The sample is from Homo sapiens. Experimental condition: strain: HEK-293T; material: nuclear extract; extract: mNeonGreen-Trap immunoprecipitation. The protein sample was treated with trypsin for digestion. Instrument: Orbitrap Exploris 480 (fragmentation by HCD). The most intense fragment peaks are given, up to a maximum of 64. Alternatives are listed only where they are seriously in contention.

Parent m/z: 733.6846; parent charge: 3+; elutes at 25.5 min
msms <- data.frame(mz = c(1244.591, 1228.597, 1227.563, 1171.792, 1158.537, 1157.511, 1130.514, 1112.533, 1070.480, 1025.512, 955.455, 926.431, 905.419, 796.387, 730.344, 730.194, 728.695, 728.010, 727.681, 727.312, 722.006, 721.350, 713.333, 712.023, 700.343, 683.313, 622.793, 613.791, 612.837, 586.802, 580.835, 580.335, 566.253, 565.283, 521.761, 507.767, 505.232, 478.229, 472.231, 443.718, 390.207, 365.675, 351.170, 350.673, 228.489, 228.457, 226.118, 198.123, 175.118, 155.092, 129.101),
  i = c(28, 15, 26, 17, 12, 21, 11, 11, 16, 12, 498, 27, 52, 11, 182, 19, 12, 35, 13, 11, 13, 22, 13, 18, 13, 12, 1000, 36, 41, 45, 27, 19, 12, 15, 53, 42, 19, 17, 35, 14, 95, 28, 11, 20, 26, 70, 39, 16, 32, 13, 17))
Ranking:
- RREEEVSGVSDPQPQDAGSR (confidence 0.99)
Calculated monoisotopic mass: 2198.0312 Da
Matched intensity: 83%
Bonds covered: 10 of 19
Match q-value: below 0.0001
Protein: E3 SUMO-protein ligase CBX4 (CBX4, O00257)
Location: 327-346
Measured neutral mass: 2198.032 Da
Stretches of unproven order: R1-E5, V6-S7, P12-Q13, P14-Q15, A17-S19
Annotated peaks: 622.79 = b11²⁺, 955.46 = y9, 730.34 = y7, 390.21 = y4, 521.76 = b9²⁺, 905.42 = b16²⁺, 226.12 = int. PQ, 613.79 = b11-H2O²⁺, 472.23 = b8²⁺, 728.01 = parent-NH3³⁺, 175.12 = y1, 365.68 = y7²⁺, 1244.59 = b11, 926.43 = b8-NH3, 1227.56 = b11-NH3, 1157.51 = y11, 350.67 = b5²⁺, 505.23 = y5, 478.23 = y9²⁺, 198.12 = int. PQ-CO, 1070.48 = y10, 565.28 = b10²⁺, 443.72 = b7²⁺, 700.34 = b5, 727.68 = parent-H2O³⁺, 566.25 = int. PQPQD, 1025.51 = b9-NH3, 683.31 = b5-NH3, 1112.53 = b10-NH3